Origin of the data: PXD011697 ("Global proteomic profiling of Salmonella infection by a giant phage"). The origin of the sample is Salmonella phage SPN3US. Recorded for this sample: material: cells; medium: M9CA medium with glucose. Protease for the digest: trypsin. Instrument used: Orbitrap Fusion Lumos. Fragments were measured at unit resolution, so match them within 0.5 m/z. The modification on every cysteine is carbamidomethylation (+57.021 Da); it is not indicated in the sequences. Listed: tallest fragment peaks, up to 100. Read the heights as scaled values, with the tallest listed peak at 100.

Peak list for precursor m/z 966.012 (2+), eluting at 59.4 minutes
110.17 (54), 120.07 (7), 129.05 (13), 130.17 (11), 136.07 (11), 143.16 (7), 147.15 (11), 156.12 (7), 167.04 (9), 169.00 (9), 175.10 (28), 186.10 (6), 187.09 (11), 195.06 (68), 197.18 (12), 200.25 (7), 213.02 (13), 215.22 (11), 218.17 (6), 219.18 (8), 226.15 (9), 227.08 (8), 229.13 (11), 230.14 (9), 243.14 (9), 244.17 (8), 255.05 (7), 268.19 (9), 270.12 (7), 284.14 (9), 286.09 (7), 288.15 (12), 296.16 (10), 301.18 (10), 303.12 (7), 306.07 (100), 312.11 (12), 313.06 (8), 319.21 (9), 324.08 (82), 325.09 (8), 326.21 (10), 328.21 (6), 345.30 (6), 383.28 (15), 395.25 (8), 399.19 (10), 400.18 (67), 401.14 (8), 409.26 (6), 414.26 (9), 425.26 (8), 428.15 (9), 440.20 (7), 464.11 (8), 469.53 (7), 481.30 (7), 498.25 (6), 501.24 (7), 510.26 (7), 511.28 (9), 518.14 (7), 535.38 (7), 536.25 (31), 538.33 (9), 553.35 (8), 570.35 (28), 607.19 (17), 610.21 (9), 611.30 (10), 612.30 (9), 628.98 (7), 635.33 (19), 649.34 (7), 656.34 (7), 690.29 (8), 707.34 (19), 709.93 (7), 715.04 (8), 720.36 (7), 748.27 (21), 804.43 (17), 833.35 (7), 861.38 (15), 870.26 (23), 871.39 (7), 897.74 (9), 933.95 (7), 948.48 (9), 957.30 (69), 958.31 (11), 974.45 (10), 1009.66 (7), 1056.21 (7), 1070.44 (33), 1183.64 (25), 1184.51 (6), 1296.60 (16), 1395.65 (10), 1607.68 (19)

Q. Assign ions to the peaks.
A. 306.07 -> b3-H2O, 324.08 -> b3, 195.06 -> b2, 400.18 -> y3, 1070.44 -> y9, 536.25 -> b5, 175.10 -> y1, 570.35 -> y5, 1183.64 -> y10, 870.26 -> y7, 748.27 -> b7, 1607.68 -> y14, 635.33 -> b6, 707.34 -> y6, 607.19 -> a6, 804.43 -> y14 2+, 1296.60 -> y11, 861.38 -> b8, 136.07 -> Y immonium, 1395.65 -> y12, 296.16 -> a3, 974.45 -> b9, 897.74 -> y16 2+, 167.04 -> a2, 401.14 -> y3 13C, 690.29 -> y6-NH3, 553.35 -> y5-NH3, 286.09 -> y2-NH3, 303.12 -> y2, 871.39 -> y7 13C, 833.35 -> a8, 720.36 -> a7, 518.14 -> b5-H2O, 1184.51 -> y10 13C

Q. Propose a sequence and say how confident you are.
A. HGEPDVLLLSYHGIPQR [0.99]

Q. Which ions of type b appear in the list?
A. b2, b3, b5, b6, b7, b8 and b9.